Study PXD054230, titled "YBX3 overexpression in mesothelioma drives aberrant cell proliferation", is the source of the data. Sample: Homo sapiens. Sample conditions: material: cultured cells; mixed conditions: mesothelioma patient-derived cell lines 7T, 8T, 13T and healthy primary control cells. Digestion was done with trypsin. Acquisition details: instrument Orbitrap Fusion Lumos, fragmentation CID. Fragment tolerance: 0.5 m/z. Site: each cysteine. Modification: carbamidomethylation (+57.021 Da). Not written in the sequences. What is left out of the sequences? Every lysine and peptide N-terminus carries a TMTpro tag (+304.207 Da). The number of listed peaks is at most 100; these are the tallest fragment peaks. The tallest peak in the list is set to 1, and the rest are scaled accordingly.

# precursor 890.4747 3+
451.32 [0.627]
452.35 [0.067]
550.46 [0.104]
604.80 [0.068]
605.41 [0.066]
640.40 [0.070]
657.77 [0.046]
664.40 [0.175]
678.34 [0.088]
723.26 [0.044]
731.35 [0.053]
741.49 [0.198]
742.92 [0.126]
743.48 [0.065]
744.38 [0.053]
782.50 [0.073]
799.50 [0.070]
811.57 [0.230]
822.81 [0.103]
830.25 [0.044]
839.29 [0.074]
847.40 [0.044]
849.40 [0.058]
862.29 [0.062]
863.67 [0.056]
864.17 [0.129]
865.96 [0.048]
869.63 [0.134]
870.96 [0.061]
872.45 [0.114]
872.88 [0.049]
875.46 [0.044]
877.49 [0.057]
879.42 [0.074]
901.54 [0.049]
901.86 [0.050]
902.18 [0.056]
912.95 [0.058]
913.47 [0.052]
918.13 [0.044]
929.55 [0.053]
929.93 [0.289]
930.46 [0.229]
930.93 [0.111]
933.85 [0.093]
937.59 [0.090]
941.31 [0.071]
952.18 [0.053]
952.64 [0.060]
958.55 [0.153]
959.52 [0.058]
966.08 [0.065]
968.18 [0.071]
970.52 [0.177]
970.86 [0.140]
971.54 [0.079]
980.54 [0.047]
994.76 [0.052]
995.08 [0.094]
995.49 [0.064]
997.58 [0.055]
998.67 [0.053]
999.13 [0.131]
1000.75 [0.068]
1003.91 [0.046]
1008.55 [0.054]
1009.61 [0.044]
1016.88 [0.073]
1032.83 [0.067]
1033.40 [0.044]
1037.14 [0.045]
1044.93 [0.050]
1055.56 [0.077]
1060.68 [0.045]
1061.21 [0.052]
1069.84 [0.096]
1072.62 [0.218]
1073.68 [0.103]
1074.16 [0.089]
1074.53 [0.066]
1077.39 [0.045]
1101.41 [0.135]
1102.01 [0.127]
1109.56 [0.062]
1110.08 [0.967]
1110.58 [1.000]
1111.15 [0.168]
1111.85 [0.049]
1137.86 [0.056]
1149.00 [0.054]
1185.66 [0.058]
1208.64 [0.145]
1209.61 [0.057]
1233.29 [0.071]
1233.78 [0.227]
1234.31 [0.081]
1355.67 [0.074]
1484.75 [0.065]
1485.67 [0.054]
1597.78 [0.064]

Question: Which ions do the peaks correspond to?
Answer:
y1	451.32
y1 13C	452.35
y2	550.46
b3	640.40
y3	664.40
b10^2	678.34
b4	741.49
b11^2	742.92
b12^2	799.50
y4	811.57
b14^2	929.93
b6	937.59
y5	958.55
y5 13C	959.52
y6-NH3	1055.56
y6	1072.62
y6 13C	1073.68
b8	1109.56
b17^2	1110.08
y7	1185.66
b9	1208.64
b9 13C	1209.61
b10	1355.67
b11	1484.75
b11 13C	1485.67

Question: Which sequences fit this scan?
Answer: {"TSFTPVGDVFELNFM(+15.99)NVK": "99%"}

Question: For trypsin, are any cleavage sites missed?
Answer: No site was missed.

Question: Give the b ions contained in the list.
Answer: b3, b4, b6, b8, b9, b10, b11, b12, b14 and b17.

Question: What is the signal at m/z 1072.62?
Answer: m/z 1072.62, ion y6, the last 6 residues (NFMNVK), charge 1+.